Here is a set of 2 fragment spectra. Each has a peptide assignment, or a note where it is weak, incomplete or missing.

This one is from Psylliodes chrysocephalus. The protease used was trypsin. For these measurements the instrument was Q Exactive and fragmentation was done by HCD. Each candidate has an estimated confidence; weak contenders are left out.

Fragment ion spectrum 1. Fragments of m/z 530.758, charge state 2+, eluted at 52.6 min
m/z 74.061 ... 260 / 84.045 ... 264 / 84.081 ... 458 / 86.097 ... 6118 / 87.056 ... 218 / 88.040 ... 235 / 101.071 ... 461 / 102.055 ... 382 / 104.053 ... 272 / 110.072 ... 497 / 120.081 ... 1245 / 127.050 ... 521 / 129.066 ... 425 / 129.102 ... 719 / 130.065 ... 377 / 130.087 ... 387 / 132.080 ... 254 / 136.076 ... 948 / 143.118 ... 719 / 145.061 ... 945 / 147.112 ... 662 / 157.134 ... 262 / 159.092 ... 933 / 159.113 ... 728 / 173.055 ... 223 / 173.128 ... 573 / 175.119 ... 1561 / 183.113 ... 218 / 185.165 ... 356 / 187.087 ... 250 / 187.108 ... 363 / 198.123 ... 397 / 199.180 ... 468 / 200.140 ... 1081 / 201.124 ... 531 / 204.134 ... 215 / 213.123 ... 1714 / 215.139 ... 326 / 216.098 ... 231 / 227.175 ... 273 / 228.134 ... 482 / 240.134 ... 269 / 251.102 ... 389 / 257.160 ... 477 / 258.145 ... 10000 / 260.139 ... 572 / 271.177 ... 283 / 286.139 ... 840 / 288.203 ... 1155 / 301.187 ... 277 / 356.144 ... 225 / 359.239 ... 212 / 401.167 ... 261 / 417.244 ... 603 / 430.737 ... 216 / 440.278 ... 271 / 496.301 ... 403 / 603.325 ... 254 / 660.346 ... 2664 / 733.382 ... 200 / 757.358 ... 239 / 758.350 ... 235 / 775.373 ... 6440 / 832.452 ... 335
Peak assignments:
mz,ion
175.119,y1
288.203,y2
417.244,y3
603.325,y4
660.346,y5
775.373,y6
173.055,b1
286.139,b2
401.167,b3
271.177,y2-NH3
757.358,y6-H2O
758.350,y6-NH3
145.061,a1
258.145,a2
84.045,Imm-E-H2O
86.097,Imm-L/I
88.040,Imm-D
102.055,Imm-E
159.092,Imm-W
Assignment: [Carbamidomethyl]-DIDGWEIR
Posterior probability: 80%
Measured neutral mass: 1059.501 Da

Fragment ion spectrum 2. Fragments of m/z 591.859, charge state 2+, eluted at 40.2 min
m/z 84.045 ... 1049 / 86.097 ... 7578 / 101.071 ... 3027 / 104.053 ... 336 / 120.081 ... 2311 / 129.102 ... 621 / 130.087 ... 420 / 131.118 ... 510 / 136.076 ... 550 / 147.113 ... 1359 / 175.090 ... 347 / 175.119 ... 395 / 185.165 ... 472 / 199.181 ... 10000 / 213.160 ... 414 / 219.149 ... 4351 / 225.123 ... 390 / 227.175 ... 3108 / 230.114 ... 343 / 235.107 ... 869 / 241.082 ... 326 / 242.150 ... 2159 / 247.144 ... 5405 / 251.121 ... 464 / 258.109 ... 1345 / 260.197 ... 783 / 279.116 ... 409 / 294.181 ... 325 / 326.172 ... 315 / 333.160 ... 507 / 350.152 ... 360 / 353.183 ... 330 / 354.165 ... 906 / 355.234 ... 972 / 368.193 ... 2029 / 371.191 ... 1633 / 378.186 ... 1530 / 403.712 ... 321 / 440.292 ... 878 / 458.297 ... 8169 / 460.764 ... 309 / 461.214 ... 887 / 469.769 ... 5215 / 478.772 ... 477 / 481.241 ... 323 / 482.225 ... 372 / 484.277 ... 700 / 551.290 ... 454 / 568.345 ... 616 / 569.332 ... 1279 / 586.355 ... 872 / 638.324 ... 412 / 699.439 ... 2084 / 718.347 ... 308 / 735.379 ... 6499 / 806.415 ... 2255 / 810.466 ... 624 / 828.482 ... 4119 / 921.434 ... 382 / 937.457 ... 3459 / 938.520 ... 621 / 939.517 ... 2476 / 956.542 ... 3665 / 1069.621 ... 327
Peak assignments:
mz,ion
147.113,y1
260.197,y2
458.297,y4
586.355,y5
699.439,y6
828.482,y7
956.542,y8
478.772,y8++
1069.621,y9
227.175,b2
355.234,b3
484.277,b4
129.102,y1-H2O
130.087,y1-NH3
568.345,y5-H2O
569.332,y5-NH3
810.466,y7-H2O
939.517,y8-NH3
469.769,y8-H2O++
199.181,a2
230.114,int QE-CO
242.150,int LQ
258.109,int QE
353.183,int LQE-H2O
371.191,int LQE
84.045,Imm-E-H2O
86.097,Imm-L/I
101.071,Imm-Q
Assignment: LLQELQPTLK
Posterior probability: 99%
Mods: none; Theoretical neutral mass: 1181.7020 Da; Share of listed intensity explained: 61%; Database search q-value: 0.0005; Measured neutral mass: 1181.703 Da